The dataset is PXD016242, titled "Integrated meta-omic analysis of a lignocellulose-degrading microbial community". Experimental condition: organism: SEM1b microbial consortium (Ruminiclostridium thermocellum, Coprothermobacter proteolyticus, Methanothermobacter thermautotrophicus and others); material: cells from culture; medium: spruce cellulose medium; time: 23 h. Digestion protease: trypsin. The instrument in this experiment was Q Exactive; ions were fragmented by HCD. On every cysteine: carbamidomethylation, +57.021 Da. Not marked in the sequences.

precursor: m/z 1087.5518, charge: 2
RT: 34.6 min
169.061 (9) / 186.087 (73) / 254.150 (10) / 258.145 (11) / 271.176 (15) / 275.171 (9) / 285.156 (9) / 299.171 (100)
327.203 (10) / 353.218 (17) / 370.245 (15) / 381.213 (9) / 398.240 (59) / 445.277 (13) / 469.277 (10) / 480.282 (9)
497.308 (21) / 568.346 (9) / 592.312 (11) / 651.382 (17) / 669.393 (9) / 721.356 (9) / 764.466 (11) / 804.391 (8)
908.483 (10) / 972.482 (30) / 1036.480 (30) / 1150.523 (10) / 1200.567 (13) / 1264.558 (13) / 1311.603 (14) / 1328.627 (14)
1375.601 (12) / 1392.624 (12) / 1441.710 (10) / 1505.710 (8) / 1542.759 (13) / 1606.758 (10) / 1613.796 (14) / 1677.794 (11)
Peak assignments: [(275.171, "y2"), (445.277, "y4"), (592.312, "y5"), (721.356, "y6"), (1036.480, "y9"), (1150.523, "y10"), (1264.558, "y11"), (1392.624, "y12"), (1505.710, "y13"), (1606.758, "y14"), (1677.794, "y15"), (186.087, "b2"), (299.171, "b3"), (398.240, "b4"), (497.308, "b5"), (568.346, "b6"), (669.393, "b7"), (258.145, "y2-NH3"), (370.245, "y3-H2O"), (804.391, "y7-CH4SO"), (972.482, "y9-CH4SO"), (1200.567, "y11-CH4SO"), (1328.627, "y12-CH4SO"), (1375.601, "y12-NH3"), (1441.710, "y13-CH4SO"), (1542.759, "y14-CH4SO"), (1613.796, "y15-CH4SO"), (169.061, "b2-NH3"), (381.213, "b4-NH3"), (480.282, "b5-NH3"), (651.382, "b7-H2O"), (764.466, "b8-H2O"), (271.176, "a3"), (327.203, "int(NIV)")]
Best match: ANIVVATIQNNPAM(ox)EM(ox)GIQK (confidence 99%)
PTMs: oxidation on M14 and oxidation on M16 | Formula: C91H156N26O31S2 | Calculated mass: 2173.0871 Da | Precursor error: +0.9 ppm | Backbone bonds with an ion: 14 of 19 | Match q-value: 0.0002 | Source protein: F420-non-reducing hydrogenase subunit A (mvhA, Q50783) | Position in protein: 393-412